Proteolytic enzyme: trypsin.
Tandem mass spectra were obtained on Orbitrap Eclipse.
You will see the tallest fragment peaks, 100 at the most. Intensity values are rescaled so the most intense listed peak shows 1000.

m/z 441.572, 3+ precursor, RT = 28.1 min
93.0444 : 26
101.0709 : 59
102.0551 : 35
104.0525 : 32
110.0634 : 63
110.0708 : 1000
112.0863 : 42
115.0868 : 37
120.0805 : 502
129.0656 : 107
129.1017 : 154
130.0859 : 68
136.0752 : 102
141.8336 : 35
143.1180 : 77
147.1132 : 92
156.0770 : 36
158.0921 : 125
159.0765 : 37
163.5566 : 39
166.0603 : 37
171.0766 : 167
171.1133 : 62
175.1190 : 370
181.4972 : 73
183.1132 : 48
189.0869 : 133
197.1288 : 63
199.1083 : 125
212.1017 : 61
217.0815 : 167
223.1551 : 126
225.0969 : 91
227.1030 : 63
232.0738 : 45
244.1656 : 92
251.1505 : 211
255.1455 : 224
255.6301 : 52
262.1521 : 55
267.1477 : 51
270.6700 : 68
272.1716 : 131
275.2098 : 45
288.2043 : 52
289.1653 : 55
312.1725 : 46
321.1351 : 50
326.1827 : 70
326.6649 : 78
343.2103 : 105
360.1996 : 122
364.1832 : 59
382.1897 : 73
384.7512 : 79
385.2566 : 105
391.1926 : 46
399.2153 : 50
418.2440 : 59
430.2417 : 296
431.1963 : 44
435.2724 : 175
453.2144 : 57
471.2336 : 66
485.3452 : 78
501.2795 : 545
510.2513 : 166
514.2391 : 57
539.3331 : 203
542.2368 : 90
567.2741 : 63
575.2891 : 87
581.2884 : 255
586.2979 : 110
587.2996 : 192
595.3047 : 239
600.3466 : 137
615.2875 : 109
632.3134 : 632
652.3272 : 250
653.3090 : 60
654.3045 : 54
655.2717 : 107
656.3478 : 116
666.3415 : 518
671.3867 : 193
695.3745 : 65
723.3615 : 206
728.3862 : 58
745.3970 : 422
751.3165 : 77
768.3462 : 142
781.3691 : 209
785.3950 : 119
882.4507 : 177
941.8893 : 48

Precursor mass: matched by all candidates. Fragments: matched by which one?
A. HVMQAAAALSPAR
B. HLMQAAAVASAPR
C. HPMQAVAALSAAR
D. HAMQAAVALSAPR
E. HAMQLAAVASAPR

(B)
b and y ions that find a matching peak: 4 for A, 15 for B, 1 for C, 4 for D and 11 for E.

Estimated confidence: confident, 99%
Assignments:
y1	175.1190
y2	272.1716
y3	343.2103
y4	430.2417
y5	501.2795
y6	600.3466
y7	671.3867
b2	251.1505
b3	382.1897
b4	510.2513
b4++	255.6301
b5	581.2884
b6	652.3272
b6++	326.6649
b7	723.3615
y1-NH3	158.0921
y2-NH3	255.1455
y3-NH3	326.1827
b3-H2O	364.1832
a2	223.1551
imm Q	101.0709
imm M	104.0525
imm H	110.0708
imm R-NH3	112.0863